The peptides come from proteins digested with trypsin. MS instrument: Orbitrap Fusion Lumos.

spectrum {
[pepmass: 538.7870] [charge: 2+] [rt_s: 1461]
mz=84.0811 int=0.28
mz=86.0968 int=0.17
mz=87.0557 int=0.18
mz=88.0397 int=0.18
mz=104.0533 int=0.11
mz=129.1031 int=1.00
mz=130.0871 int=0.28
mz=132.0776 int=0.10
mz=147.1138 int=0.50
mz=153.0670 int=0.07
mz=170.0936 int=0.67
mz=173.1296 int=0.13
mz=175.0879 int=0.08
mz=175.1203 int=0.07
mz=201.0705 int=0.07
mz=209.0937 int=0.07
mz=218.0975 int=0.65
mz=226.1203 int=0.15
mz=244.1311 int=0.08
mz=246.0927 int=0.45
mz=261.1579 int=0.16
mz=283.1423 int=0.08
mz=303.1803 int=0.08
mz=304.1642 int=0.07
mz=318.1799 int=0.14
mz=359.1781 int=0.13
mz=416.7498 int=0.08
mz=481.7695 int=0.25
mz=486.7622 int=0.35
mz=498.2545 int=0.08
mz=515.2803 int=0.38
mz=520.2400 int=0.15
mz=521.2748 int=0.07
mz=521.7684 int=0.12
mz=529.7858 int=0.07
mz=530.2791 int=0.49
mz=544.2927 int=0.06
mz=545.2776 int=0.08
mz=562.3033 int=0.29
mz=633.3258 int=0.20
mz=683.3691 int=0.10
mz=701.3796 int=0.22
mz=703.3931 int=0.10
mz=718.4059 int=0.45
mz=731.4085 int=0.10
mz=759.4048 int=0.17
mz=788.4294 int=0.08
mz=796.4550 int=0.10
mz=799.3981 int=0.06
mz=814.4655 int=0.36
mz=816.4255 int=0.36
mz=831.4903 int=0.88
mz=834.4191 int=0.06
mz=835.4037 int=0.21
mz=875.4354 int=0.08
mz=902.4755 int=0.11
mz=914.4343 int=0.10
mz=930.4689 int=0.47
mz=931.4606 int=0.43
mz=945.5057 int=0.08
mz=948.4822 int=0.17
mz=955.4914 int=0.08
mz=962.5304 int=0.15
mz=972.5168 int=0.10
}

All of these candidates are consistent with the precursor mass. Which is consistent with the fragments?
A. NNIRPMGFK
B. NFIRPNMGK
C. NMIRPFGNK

Option: C; peptide: NMIRPFGNK. b and y ions matched: 4 for A, 4 for B and 14 for C.

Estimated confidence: 0.99
Assigned peaks:
84.0811	Imm-K-17
86.0968	Imm-L/I
87.0557	a1
104.0533	Imm-M
129.1031	y1-18
130.0871	y1-17
147.1138	y1
218.0975	a2
244.1311	y2-17
246.0927	b2
261.1579	y2
318.1799	y3
359.1781	b3
481.7695	y8(2+)
498.2545	b4-17
515.2803	b4
529.7858	parent-18(2+)
530.2791	parent-17(2+)
545.2776	y5-17
562.3033	y5
701.3796	y6-17
718.4059	y6
731.4085	a6
759.4048	b6
788.4294	a7
799.3981	b7-17
814.4655	y7-17
816.4255	b7
831.4903	y7
902.4755	a8
930.4689	b8
945.5057	y8-17
962.5304	y8